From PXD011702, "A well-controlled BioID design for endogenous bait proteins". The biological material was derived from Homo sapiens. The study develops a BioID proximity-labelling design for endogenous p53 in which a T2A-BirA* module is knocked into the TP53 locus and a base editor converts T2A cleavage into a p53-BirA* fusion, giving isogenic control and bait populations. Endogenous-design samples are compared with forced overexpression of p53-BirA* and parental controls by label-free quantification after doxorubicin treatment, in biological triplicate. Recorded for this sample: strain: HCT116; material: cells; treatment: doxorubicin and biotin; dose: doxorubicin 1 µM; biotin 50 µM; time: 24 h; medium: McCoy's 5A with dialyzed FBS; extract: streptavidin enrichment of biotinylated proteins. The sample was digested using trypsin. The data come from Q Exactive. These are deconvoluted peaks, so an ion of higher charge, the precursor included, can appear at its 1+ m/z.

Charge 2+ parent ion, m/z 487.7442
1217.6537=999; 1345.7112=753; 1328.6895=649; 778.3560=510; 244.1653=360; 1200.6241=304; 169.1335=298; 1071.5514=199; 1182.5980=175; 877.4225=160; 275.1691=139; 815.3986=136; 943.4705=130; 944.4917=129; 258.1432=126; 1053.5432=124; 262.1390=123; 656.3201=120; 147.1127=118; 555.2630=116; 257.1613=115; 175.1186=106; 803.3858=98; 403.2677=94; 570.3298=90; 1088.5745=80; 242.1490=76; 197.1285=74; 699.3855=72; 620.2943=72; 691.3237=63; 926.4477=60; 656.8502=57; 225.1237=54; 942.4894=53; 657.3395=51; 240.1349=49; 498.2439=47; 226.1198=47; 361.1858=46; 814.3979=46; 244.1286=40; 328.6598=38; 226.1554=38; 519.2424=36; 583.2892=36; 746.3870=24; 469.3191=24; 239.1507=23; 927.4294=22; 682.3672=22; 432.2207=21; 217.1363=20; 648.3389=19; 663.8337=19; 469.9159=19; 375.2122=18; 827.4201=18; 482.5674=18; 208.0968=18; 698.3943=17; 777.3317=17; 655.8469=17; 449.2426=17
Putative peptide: PVSATGAEDK [99%]
Modifications: none
Precursor error: +2.3 ppm
Backbone bonds with an ion: 7 of 9
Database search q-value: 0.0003
Protein: Bifunctional glutamate/proline--tRNA ligase (EPRS1, P07814)
Location: 952-961
Species: Homo sapiens
Precursor neutral mass: 973.474 Da
Residues whose order the peaks leave open: G6-E8
Annotation: 147.1127 -> y1, 169.1335 -> a2, 197.1285 -> b2, 244.1286 -> y2-H2O, 262.1390 -> y2, 519.2424 -> y5, 620.2943 -> y6, 691.3237 -> y7, 778.3560 -> y8, 877.4225 -> y9